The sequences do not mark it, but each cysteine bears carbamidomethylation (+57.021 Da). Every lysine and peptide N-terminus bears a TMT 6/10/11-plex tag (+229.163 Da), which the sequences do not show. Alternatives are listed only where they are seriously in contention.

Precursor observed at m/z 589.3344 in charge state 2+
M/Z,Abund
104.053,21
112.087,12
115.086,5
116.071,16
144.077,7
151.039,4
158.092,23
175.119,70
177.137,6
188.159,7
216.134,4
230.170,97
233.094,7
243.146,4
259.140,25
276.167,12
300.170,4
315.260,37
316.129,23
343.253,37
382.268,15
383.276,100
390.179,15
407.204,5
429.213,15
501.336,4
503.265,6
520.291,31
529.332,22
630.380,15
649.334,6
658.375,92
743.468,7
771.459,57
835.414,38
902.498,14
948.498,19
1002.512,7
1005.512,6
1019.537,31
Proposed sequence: LWELMTR (near certain, 99%)
Modified residues: only the fixed ones; Molecular formula: C51[13C]4H89N12[15N]O13S; Share of listed intensity explained: 75%; Backbone bonds with an ion: 6 of 6; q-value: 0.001; Species: Homo sapiens; Measured neutral mass: 1176.654 Da; Peptide ends: one end was not made by the enzyme
Peaks accounted for:
y1	175.12
y2	276.17
y3	407.20
y4	520.29
y5	649.33
y6	835.41
b1	343.25
b2	529.33
b3	658.38
b4	771.46
b5	902.50
y1-17	158.09
y2-17	259.14
y3-17	390.18
y4-17	503.27
a1	315.26
a2	501.34
a3	630.38
a4	743.47
internal-MT	233.09
internal-WE	316.13
internal-WEL	429.21
Imm-M	104.05
Imm-R-17	112.09
intact tag	230.17

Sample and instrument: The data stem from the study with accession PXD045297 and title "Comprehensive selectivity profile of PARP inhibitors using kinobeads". Sample origin: Homo sapiens. Kinobeads competition pull-down with PARP inhibitors (olaparib, talazoparib, niraparib) in a lysate mix of human cell lines and placenta, in a 9-point dose-response with TMT quantification. The aim is to find kinase off-targets of each inhibitor. Experimental condition: material: lysate mix of HEK293, K-562, HepG2 cells and placenta; method: kinobeads pull-down, TMT labelled. Peptides were produced with trypsin as the protease.